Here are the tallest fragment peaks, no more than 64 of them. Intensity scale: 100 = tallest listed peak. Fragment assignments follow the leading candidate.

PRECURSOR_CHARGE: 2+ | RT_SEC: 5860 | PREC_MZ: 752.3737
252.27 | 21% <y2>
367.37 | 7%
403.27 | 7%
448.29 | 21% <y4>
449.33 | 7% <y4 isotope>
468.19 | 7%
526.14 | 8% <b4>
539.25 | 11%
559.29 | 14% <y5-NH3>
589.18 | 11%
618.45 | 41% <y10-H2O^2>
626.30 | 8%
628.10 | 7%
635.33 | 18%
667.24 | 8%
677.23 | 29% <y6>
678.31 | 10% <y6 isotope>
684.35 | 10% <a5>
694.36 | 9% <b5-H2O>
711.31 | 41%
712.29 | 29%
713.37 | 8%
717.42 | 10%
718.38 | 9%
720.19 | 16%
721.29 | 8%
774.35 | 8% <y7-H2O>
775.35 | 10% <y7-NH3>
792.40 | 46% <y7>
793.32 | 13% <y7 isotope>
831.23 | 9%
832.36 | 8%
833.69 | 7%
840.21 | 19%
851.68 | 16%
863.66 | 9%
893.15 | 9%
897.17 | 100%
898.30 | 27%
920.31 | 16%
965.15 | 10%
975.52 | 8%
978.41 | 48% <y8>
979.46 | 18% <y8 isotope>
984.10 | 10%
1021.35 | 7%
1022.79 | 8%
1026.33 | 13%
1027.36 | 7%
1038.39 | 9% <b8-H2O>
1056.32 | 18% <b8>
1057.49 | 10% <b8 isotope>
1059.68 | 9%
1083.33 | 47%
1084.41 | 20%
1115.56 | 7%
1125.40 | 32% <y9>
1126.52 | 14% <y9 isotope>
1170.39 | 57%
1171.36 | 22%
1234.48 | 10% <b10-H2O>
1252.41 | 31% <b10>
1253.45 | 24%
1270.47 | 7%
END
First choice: SYQFWDTQPVPK[Label:13C(6)15N(2)] (almost certain)
PTMs: a heavy SILAC label on K12; Precursor mass error: +2.9 ppm; Share of listed intensity explained: 39%; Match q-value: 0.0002; Protein match: Glycylpeptide N-tetradecanoyltransferase 1 (NMT1, P30419); Organism: Homo sapiens; Precursor neutral mass: 1502.733 Da; Order taken from the database: S1-Q3, T7-Q8, P9-V10, P11-K12

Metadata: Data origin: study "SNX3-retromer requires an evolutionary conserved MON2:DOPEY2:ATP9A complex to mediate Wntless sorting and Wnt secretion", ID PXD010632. Origin (species): Homo sapiens. Sample conditions: strain: RPE-1; material: cell lysate; extract: GFP nanotrap immunoprecipitation; silac channels: GFP (light), GFP-SNX3 (medium), GFP-SNX12 (heavy). Cleavage enzyme: trypsin. Setup: LTQ Orbitrap Velos, CID. Fragment m/z values are accurate only to about 0.5.